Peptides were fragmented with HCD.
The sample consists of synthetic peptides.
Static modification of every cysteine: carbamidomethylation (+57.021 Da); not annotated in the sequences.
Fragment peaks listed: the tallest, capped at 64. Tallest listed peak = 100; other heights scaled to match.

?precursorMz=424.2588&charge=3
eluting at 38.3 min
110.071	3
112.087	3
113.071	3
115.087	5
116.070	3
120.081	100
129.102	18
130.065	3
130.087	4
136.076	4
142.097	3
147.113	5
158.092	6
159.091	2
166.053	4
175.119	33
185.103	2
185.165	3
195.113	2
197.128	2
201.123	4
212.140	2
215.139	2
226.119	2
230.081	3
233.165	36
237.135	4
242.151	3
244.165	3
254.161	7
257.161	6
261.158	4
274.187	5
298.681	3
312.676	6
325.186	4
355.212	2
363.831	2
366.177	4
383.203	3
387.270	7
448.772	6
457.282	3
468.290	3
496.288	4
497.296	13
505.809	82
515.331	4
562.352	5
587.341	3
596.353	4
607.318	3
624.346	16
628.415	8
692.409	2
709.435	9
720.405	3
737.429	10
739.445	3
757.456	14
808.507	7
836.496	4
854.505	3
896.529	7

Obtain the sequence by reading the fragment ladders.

A precursor at m/z 424.2588 with charge 3+ means a neutral mass of 1269.755 Da.

The y series is read from the C-terminus and starts from water plus a proton (19.018):
y1 175.119: +156.101 = R
y2 274.187: +99.068 = V
y3 387.270: +113.083 = L/I
y4 515.331: +128.061 = Q
y5 628.415: +113.084 = L/I
y6 757.456: +129.041 = E
Step from the last y ion to MH+: 513.31 = residues not identified by this step

Combined: (513.31 Da)ELQLVR. These steps give only the mass of each gap. I and L are not distinguished.

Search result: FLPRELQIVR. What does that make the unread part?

FLPR weighs 513.306, for the gap of 513.31.
Whole peptide: calculated 1269.756 Da, measured 1269.755.

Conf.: almost certain
Ion assignments: 120.081 -> immonium F; 505.809 -> y8²⁺; 233.165 -> a2; 175.119 -> y1; 624.346 -> internal-PRELQ; 757.456 -> y6; 737.429 -> internal-PRELQI; 628.415 -> y5; 254.161 -> internal-PR; 896.529 -> y7-NH3; 387.270 -> y3; 448.772 -> y7-NH3²⁺; 158.092 -> y1-NH3; 257.161 -> y2-NH3; 562.352 -> y9²⁺; 274.187 -> y2; 496.288 -> internal-LPRE; 515.331 -> y4; 261.158 -> b2; 739.445 -> y6-H2O; 383.203 -> internal-PRE; 457.282 -> y7²⁺; 242.151 -> internal-LQ; 112.087 -> immonium R-NH3